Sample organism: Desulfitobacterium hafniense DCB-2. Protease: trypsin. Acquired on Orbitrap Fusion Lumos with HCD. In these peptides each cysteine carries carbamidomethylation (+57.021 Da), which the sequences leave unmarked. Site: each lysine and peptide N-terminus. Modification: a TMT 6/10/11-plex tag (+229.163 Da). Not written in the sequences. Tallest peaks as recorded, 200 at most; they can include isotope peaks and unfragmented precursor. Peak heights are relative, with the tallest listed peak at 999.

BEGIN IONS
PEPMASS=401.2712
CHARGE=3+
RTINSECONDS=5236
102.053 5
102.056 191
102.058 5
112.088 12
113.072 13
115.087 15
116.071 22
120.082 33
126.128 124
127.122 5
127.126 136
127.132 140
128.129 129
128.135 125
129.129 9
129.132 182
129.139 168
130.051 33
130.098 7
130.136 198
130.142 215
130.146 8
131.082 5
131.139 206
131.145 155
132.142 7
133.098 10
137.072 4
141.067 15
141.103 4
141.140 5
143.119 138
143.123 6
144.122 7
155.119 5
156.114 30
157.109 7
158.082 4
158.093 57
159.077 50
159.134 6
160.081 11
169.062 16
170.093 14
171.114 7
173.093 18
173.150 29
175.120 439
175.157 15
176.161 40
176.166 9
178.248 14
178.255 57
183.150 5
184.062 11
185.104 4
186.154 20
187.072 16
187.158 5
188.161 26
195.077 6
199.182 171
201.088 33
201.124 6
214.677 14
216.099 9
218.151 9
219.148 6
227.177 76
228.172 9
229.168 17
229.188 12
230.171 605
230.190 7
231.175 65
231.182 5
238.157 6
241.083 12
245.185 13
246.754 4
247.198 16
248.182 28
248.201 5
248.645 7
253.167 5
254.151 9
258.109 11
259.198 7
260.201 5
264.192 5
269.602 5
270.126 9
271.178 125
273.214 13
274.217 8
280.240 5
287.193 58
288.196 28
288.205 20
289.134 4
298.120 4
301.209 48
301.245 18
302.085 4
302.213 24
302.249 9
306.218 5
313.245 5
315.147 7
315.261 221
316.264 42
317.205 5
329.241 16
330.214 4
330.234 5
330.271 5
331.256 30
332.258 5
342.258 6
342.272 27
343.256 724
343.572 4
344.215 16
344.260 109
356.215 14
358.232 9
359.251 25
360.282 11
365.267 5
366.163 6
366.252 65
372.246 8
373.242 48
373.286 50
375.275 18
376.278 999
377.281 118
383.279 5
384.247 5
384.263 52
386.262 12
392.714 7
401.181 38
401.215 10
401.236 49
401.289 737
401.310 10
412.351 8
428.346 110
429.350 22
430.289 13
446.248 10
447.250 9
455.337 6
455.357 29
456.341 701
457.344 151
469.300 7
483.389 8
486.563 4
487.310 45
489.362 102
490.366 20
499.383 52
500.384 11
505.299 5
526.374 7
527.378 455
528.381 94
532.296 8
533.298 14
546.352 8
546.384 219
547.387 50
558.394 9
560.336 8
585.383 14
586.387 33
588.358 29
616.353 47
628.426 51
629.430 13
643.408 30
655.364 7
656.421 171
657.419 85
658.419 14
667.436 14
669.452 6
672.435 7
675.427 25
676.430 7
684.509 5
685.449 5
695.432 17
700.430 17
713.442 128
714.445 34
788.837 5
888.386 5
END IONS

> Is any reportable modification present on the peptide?
No modification to report.

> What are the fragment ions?
102.06 imm E, 126.13 reporter, 127.12 reporter, 127.13 reporter, 127.13 reporter, 128.13 reporter, 128.14 reporter, 129.13 reporter, 129.13 reporter, 129.14 reporter, 130.14 reporter, 130.14 reporter, 130.15 reporter, 131.14 reporter, 131.15 reporter, 132.14 reporter isotope, 143.12 int(GL-28), 144.12 int(GL-28) isotope, 159.08 int(EG-28), 160.08 int(EG-28) isotope, 169.06 int(EG-18), 171.11 int(GL), 173.09 int(AE-28), 187.07 int(EG), 201.09 int(AE), 230.17 whole tag, 231.18 whole tag isotope, 245.19 y2(2+), 258.11 int(AEG), 315.26 a1, 316.26 a1 isotope, 343.26 b1, 344.26 b1 isotope, 359.25 y1-17, 376.28 y1, 377.28 y1 isotope, 428.35 a2, 429.35 a2 isotope, 456.34 b2, 457.34 b2 isotope, 489.36 y2, 490.37 y2 isotope, 499.38 a3, 500.38 a3 isotope, 527.38 b3, 528.38 b3 isotope, 546.38 y3, 547.39 y3 isotope, 628.43 a4, 629.43 a4 isotope, 656.42 b4, 657.42 y4-18, 658.42 y4-18 isotope, 675.43 y4, 676.43 y4 isotope, 685.45 a5, 695.43 b5-18, 713.44 b5, 714.45 b5 isotope

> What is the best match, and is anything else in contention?
LIAEGLK
Confidence in the match: 0.98
Could also be: none